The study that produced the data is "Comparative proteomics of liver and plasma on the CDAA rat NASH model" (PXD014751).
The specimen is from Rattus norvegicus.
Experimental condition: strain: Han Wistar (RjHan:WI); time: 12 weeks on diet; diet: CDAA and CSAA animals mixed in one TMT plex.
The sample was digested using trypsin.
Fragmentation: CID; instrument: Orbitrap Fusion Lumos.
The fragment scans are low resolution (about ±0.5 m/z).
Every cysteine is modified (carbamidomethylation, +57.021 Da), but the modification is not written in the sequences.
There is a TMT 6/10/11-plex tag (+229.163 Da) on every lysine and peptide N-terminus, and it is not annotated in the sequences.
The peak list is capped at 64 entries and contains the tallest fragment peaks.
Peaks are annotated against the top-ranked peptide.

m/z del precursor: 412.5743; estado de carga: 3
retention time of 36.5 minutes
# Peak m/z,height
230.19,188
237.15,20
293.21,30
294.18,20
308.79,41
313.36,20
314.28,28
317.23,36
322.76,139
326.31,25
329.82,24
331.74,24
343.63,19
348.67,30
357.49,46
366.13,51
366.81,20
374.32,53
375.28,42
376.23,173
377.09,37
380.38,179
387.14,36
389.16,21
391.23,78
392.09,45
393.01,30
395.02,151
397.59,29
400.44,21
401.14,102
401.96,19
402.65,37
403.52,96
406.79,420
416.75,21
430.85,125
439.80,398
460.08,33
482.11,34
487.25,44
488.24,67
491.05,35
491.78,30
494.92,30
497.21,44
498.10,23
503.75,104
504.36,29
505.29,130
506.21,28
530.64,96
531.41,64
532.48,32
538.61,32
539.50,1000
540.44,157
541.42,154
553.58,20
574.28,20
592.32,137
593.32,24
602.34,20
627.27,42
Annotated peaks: {"b1": 317.23, "b4^2+": 322.76, "y1": 376.23, "y1 isotope": 377.09, "precursor-18^3+": 406.79, "b6^2+": 430.85, "y2": 505.29, "y2 isotope": 506.21, "y3": 592.32, "y3 isotope": 593.32}
Best match: SGNRSEK
Confidence: very high, 99%
Formula: C45[13C]8H92N14[15N]2O17
Theoretical neutral mass: 1234.7035 Da
Precursor mass error: -2.0 ppm
Share of listed intensity explained: 24%
Bond coverage: 4 of 6
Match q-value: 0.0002
Protein match: Catenin delta 1 (Ctnnd1, A0ABK0LIE1)
Organism: Rattus norvegicus